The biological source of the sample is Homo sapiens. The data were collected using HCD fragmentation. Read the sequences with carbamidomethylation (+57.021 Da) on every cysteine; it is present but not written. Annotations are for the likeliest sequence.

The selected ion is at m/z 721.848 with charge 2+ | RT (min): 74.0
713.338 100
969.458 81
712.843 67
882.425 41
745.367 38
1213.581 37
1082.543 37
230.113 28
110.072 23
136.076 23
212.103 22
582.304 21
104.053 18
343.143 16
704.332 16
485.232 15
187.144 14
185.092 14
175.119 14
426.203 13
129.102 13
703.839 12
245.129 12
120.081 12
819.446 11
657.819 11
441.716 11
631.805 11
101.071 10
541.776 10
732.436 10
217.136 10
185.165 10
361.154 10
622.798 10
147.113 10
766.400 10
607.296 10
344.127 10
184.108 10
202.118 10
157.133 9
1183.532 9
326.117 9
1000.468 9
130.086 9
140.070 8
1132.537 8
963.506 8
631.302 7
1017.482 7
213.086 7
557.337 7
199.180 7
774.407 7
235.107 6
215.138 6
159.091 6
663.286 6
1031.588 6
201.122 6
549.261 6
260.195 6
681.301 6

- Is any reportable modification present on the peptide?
  None to report.

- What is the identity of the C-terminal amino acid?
  The residue is tyrosine (Y).

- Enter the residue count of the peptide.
  11 residues.

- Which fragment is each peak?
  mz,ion
426.203,y3 +PFY
582.304,y4 +R
745.367,y5 +Y
882.425,y6 +H
441.716,y6²⁺
969.458,y7 +S
485.232,y7²⁺
1082.543,y8 +L
541.776,y8²⁺
1213.581,y9 +M
607.296,y9²⁺
657.819,y10²⁺ +T
230.113,b2 +QT
361.154,b3 +M
212.103,b2-H2O
213.086,b2-NH3
343.143,b3-H2O
344.127,b3-NH3
681.301,b6-NH3
1000.468,b8-NH3
549.261,b9-NH3²⁺
622.798,b10-NH3²⁺
101.071,a1
202.118,a2
712.843,parent-H2O²⁺
713.338,parent-NH3²⁺
201.122,internal LS
217.136,internal PF-CO
245.129,internal PF
104.053,imm M
110.072,imm H
120.081,imm F
136.076,imm Y

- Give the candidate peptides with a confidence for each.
  QTMLSHYRPFY
Estimated probability: 0.99